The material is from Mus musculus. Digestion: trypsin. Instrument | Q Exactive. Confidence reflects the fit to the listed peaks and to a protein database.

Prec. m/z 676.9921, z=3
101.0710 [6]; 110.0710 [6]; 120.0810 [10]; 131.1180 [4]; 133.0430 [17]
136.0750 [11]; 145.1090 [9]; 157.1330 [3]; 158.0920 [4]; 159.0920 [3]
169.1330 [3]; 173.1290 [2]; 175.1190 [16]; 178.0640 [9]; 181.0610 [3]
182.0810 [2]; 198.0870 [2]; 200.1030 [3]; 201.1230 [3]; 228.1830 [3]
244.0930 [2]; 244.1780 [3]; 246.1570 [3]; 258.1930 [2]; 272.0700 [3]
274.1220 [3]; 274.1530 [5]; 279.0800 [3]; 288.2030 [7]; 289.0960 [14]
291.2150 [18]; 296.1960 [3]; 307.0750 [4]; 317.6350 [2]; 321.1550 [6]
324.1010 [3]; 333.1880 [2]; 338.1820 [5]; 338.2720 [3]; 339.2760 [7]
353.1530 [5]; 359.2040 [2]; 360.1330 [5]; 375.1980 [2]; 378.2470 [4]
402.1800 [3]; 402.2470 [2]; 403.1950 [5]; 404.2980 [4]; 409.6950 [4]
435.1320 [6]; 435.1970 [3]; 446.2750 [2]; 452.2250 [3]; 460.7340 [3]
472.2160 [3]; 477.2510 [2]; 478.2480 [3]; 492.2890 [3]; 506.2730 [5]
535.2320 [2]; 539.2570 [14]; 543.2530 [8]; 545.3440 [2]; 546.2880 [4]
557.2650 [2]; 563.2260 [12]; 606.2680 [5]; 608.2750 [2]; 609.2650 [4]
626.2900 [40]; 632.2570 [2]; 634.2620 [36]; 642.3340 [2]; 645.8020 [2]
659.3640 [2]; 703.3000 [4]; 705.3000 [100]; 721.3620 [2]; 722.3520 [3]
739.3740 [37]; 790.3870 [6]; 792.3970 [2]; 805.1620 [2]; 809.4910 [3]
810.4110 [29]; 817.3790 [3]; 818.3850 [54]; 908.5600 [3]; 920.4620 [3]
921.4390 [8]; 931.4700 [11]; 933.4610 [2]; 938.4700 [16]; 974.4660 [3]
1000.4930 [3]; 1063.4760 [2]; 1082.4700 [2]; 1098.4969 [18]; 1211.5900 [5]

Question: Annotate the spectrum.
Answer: y1 175.1190 | y2 338.1820 | y3 452.2250 | y4 539.2570 | y5 626.2900 | y6 739.3740 | y7 810.4110 | y8 938.4700 | y9 1098.4969 | y10 1211.5900 | b1 274.1530 | b2 403.1950 | b3 563.2260 | b4 634.2620 | b5 705.3000 | b6 818.3850 | b7 931.4700 | y1-NH3 158.0920 | y2-NH3 321.1550 | y3-NH3 435.1970 | y5-H2O 608.2750 | y5-NH3 609.2650 | y6-H2O 721.3620 | y6-NH3 722.3520 | y7-H2O 792.3970 | y8-H2O 920.4620 | y8-NH3 921.4390 | y8-H2O 2+ 460.7340 | a1 246.1570 | a2 375.1980 | a3 535.2320 | a4 606.2680 | a6 790.3870 | int. LS-CO 173.1290 | int. QA 200.1030 | int. LS 201.1230 | int. LC[Carbamidomethyl] 274.1220 | int. C[Carbamidomethyl]Q 289.0960 | int. C[Carbamidomethyl]QA 360.1330 | int. LC[Carbamidomethyl]Q 402.1800 | imm(Q) 101.0710 | imm(C(cam)) 133.0430 | imm(Y) 136.0750 | tag ion 145.1090

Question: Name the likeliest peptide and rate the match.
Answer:
#1 [iTRAQ4plex]-EEC[Carbamidomethyl]AALLC[Carbamidomethyl]QALSSNYR	0.99

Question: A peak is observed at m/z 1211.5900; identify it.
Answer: m/z 1211.5900 = y10; the last 10 residues (LCQALSSNYR), charge 1+.

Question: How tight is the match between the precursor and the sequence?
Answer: Error +0.9 ppm vs. calculated m/z 676.9915.

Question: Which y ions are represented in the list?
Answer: y1, y2, y3, y4, y5, y6, y7, y8, y9 and y10.

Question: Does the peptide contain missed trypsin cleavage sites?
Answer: No site was missed.